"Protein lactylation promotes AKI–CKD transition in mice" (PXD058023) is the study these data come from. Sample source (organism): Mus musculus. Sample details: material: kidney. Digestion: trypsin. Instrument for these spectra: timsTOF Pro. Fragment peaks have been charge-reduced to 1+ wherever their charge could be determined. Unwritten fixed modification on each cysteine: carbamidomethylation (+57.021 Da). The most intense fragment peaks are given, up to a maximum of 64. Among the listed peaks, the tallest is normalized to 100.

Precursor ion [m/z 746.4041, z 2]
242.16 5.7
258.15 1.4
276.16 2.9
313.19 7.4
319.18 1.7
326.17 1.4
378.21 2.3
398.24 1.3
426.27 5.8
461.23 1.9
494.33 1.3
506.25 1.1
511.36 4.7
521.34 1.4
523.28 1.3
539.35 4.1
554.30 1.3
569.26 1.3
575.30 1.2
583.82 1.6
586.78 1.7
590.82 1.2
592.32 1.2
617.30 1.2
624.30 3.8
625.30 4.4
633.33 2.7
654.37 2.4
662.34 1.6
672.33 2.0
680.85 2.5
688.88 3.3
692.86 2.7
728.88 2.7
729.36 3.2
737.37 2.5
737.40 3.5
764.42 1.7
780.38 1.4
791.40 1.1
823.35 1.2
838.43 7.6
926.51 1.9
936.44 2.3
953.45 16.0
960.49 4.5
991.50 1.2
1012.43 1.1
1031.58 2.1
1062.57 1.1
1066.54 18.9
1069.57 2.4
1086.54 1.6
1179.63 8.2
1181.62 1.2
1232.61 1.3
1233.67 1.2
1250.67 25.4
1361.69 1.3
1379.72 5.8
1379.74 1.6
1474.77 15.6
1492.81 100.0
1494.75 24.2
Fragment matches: {"y2": 276.16, "y4": 461.23, "y5": 624.30, "y6": 838.43, "y7": 953.45, "y8": 1066.54, "y9": 1179.63, "y10": 1250.67, "b3": 313.19, "b4": 426.27, "b5": 539.35, "b6": 654.37, "b8": 1031.58, "y2-H2O": 258.15, "y7-NH3": 936.44, "y11-NH3": 1361.69, "y11-H2O^2": 680.85, "b5-H2O": 521.34, "a5": 511.36, "precursor-H2O^2": 737.40}
What it could be:
1) IQALLDK(hib)YNAEK: 0.90
Error: -3.0 ppm
Explained intensity: 36%
Bonds covered: 8 of 11
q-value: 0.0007
Protein match: Catalase (Cat, P24270)
Protein positions: 493-504
Species: Mus musculus
Observed mass: 1490.794 Da
Residues the ladder does not order: I1-Q2, N9-A10, E11-K12